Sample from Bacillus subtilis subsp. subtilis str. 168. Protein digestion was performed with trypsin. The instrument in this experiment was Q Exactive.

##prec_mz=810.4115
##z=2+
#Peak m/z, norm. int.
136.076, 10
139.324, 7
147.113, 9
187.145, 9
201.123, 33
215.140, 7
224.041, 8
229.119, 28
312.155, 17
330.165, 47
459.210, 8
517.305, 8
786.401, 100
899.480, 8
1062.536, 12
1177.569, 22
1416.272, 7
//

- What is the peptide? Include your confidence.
  VETLDYLPGDEAGIK [0.99]

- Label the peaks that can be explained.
  y8 786.401
b3 330.165
a2 201.123
b2 229.119
y11 1177.569
b3-H2O 312.155
y10 1062.536
Imm-Y 136.076
internal TL-CO 187.145
y1 147.113
y9 899.480
internal ETLD 459.210
y5 517.305
internal TL 215.140